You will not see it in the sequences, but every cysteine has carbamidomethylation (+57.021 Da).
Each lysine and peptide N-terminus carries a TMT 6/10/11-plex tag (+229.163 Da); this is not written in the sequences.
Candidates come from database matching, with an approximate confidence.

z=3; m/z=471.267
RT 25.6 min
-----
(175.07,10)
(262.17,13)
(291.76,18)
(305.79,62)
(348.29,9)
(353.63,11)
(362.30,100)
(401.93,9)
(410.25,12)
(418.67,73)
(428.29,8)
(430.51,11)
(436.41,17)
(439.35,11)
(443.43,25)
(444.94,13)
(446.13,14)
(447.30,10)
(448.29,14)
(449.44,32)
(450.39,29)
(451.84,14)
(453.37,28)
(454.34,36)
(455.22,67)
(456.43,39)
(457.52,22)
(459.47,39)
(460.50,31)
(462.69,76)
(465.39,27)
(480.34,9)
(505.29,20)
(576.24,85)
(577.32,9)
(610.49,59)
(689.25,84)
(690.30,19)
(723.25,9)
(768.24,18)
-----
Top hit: ENHILASGSVR
Posterior probability: 99%
Modified residues: only the fixed ones
Molecular formula: C57[13C]4H103N18[15N]O19
Theoretical neutral mass: 1410.7782 Da
Matched intensity: 56%
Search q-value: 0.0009
Taxon: Homo sapiens
Neutral mass: 1410.779 Da
Residues the ladder does not order: E1-H3, S7-V10
Annotation:
y1: 175.07
b3++: 305.79
b4++: 362.30
y8++: 401.93
b5++: 418.67
b6++: 454.34
b2-H2O: 455.22
parent-H2O+++: 465.39
y5: 505.29
y6: 576.24
y6 isotope: 577.32
b3 or b10-H2O++: 610.49
y7: 689.25
y7 isotope: 690.30
b4: 723.25

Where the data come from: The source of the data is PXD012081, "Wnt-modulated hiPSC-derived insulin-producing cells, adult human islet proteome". Sampled organism(s): Homo sapiens. Conditions of this sample: run type: fraction series; material: hiPSC-derived pancreatic endocrine cells and adult pancreatic islets (mixed in TMT pool); extract: basic pH reversed-phase peptide fraction. Proteins were cut into peptides with trypsin. These are CID spectra acquired on Orbitrap Fusion. Fragment masses are of low resolution, good to about 0.5 m/z.